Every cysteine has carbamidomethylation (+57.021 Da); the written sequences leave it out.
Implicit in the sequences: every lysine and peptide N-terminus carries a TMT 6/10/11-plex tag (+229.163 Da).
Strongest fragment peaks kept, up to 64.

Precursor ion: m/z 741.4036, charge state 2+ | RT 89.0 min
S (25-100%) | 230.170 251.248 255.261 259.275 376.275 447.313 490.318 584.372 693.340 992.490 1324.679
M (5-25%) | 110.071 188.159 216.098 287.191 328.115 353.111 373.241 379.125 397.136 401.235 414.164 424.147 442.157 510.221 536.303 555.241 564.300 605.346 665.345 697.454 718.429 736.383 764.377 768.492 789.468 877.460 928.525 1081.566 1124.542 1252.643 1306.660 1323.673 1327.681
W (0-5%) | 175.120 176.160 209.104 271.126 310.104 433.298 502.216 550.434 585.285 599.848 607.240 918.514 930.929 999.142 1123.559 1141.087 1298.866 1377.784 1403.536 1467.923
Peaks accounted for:
376.275,y1 +K
433.298,y2 +G
490.318,y3 +G
605.346,y4 +D
718.429,y5 +L
789.468,y6 +A
918.514,y7 +E
1081.566,y8 +Y
287.191,b1 +G
401.235,b2 +N
564.300,b3 +Y
693.340,b4 +E
764.377,b5 +A
877.460,b6 +L
992.490,b7 +D
373.241,a2
536.303,a3
665.345,a4
736.383,a5
230.170,tag ion
Call: GNYEALDGGK
Confidence in the match: very high
PTMs: only the fixed ones; Chemical formula: C59[13C]8H106N14[15N]2O21; Calculated monoisotopic mass: 1480.7928 Da; Error: -0.1 ppm; Cleavages seen: 9 of 9; Protein's organism: Mytilus galloprovincialis; Observed mass: 1480.793 Da; Order taken from the database: none

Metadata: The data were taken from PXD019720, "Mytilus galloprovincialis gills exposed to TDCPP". The sample was prepared from Mytilus galloprovincialis. Sample details: run type: fraction series; material: gills; mixed conditions: control, solvent control (acetone) and TDCPP 10 µg/L at 7 and 28 days; extract: high pH reversed-phase peptide fraction; fraction: fraction 3. Digested with trypsin. Data acquired on LTQ Orbitrap Elite.